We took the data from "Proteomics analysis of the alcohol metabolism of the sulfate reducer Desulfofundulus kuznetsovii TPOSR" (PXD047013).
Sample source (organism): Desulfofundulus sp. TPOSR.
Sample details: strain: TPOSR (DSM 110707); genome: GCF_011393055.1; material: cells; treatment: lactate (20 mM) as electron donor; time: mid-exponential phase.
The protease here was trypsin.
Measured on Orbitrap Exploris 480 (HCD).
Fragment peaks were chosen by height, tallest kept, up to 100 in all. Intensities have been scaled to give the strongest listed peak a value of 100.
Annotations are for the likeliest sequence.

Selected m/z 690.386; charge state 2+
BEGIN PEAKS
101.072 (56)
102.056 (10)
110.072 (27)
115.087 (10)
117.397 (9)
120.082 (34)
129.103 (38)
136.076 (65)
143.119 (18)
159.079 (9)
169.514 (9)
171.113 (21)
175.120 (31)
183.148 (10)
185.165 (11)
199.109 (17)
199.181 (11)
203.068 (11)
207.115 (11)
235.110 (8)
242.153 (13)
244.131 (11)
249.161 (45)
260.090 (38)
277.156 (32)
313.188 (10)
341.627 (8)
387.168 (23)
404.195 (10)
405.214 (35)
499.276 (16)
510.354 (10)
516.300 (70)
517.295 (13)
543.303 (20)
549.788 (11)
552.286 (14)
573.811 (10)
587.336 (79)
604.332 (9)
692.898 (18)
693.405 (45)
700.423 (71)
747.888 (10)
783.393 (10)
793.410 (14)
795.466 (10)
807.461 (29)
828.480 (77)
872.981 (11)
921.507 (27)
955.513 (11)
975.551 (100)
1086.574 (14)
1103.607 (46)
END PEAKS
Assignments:
175.12  y1 +R
516.30  y4 +PMI
587.34  y5 +A
700.42  y6 +I
828.48  y7 +Q
975.55  y8 +F
1103.61  y9 +Q
277.16  b2 +YL
405.21  b3 +Q
552.29  b4 +F
499.28  y4-17
1086.57  y9-17
249.16  a2
242.15  internal LQ
313.19  internal QIA
404.20  internal QFQ
101.07  immonium Q
120.08  immonium F
136.08  immonium Y
Peptide call: YLQFQIAPMIR
How sure: 0.90
PTMs: none | Chemical formula: C65H102N16O15S | Intensity explained: 59% | Bond coverage: 7 of 10 | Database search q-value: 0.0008 | Measured neutral mass: 1378.757 Da | Peptide ends: one end was not made by the enzyme | Residues whose order the peaks leave open: Y1-L2, P8-I10